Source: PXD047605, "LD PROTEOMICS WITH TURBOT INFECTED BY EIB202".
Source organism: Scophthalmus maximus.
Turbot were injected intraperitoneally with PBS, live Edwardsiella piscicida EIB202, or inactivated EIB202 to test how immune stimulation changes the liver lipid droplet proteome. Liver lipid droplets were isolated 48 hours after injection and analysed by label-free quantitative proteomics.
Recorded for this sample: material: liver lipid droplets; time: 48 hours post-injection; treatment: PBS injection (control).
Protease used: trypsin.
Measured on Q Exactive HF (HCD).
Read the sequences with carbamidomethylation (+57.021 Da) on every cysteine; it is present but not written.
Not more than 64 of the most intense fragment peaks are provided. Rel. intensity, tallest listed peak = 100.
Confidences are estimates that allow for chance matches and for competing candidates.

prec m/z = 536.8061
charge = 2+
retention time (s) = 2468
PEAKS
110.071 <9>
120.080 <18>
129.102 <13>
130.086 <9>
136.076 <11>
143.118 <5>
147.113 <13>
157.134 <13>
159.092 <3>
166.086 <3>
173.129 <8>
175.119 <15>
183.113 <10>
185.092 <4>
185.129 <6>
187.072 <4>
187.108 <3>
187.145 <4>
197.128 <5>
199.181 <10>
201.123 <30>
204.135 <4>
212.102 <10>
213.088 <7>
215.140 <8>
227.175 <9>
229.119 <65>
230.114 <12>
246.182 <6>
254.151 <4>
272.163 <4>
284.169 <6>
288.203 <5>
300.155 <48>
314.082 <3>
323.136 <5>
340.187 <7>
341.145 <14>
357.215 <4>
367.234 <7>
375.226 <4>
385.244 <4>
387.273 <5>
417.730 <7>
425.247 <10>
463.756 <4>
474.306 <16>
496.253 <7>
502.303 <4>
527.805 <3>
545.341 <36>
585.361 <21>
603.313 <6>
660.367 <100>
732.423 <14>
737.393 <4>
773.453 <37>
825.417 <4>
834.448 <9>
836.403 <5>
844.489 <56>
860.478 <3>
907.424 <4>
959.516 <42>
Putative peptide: LDALDASVLR
Certainty: 0.99
Protein match: Putative leucine-rich alpha-2-glycoprotein-like (LOC118290663, A0A2U9CU15)
Position in protein: 207-216
Residues the ladder does not order: none
Annotated peaks:
mz,ion
157.134,internal-AL-CO
175.119,y1+
185.129,internal-AL
187.072,internal-DA
187.108,internal-SV
201.123,a2+
229.119,b2+
272.163,a3+
288.203,y2+
300.155,b3+
387.273,y3+
474.306,y4+
545.341,y5+
660.367,y6+
773.453,y7+
844.489,y8+
959.516,y9+